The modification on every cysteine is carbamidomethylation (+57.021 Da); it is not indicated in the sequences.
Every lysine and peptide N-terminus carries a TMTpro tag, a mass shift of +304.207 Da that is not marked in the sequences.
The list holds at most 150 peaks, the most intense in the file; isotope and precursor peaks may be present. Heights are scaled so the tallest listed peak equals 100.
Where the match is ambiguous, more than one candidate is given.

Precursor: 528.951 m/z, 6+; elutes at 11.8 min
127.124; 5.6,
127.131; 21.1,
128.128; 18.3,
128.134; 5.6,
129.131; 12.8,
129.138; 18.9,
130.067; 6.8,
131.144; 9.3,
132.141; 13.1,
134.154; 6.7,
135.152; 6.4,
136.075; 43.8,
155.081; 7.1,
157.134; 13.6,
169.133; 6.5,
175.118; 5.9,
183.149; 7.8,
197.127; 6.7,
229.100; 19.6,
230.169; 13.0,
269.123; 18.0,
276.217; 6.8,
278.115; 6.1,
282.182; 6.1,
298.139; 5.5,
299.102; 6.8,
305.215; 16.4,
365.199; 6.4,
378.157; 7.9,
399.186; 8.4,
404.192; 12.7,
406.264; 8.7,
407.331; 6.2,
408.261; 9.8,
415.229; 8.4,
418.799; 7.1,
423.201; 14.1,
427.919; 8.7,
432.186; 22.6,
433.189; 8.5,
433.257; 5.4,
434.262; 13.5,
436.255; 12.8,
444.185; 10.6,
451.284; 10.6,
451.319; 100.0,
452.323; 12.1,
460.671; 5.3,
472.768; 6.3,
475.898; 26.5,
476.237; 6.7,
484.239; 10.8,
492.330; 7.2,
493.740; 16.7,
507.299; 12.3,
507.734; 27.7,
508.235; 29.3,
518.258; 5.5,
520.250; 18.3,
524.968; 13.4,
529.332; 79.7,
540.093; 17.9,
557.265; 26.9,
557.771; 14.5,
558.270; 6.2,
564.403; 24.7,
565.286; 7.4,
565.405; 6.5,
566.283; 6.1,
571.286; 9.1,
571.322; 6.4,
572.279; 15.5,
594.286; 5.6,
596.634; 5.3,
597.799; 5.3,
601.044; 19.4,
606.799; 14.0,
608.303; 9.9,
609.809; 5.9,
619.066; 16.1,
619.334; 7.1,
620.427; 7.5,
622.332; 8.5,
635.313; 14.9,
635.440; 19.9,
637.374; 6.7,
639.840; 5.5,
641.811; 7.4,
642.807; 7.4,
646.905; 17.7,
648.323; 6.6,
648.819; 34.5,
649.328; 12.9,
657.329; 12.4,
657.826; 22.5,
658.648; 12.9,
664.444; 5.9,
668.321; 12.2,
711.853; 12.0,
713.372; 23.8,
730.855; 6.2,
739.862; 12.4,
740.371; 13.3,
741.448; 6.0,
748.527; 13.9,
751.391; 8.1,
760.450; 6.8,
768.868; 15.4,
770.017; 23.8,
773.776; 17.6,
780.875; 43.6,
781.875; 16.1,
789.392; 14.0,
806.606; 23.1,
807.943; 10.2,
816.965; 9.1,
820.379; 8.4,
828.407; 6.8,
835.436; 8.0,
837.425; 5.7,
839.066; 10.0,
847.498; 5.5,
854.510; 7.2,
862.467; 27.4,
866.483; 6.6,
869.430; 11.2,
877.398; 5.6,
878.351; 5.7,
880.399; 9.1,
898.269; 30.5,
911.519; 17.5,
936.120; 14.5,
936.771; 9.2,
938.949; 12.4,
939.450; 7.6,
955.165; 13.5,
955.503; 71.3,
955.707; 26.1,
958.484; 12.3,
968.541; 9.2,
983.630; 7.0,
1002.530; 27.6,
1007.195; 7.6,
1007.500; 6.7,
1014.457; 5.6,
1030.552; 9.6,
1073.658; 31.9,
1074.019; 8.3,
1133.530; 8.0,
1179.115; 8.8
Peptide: ECPEGHVVTYTPMAPGNYLIAIK
Match probability: 99%
Other candidates: none found
Modifications: only the fixed ones; Elemental formula: C131[13C]14H228N30[15N]4O40S2; Monoisotopic mass: 3167.6645 Da; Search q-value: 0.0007; From protein: Filamin-C (FLNC, Q14315); Position in protein: 2554-2576; Organism: Homo sapiens; Measured neutral mass: 3167.662 Da
Peak annotations:
m/z 127.124: tag reporter
m/z 127.131: tag reporter
m/z 128.128: tag reporter
m/z 128.134: tag reporter
m/z 129.131: tag reporter
m/z 129.138: tag reporter
m/z 131.144: tag reporter
m/z 132.141: tag reporter
m/z 134.154: tag reporter
m/z 135.152: tag reporter
m/z 136.075: Imm-Y
m/z 269.123: internal PGN
m/z 305.215: intact tag
m/z 406.264: a1
m/z 423.201: internal EGHV
m/z 432.186: internal PGNY
m/z 433.189: internal PGNY iso1
m/z 434.262: b1
m/z 451.319: y1
m/z 452.323: y1 iso1
m/z 507.734: b6++
m/z 508.235: b6++ iso1
m/z 520.250: internal PEGHV
m/z 557.265: b7++
m/z 557.771: b7++ iso1
m/z 558.270: b7++ iso2
m/z 564.403: y2
m/z 565.405: y2 iso1
m/z 566.283: a2
m/z 594.286: b2
m/z 597.799: b8-H2O++
m/z 606.799: b8++
m/z 635.440: y3
m/z 646.905: y9++
m/z 648.323: b9-H2O++
m/z 657.329: b9++
m/z 748.527: y4
m/z 789.392: b11++
m/z 820.379: b4
m/z 877.398: b5
m/z 938.949: b14++
m/z 939.450: b14++ iso1
m/z 1014.457: b6

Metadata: This one is from Homo sapiens. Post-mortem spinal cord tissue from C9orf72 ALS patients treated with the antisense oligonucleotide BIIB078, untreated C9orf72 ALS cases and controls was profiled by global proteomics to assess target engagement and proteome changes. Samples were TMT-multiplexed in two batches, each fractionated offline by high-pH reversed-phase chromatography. The sample: run type: fraction series; material: spinal cord tissue; extract: high-pH reversed-phase peptide fraction; fraction: 06. Peptides were produced with trypsin as the protease. Spectra from Orbitrap Astral, fragmentation method HCD.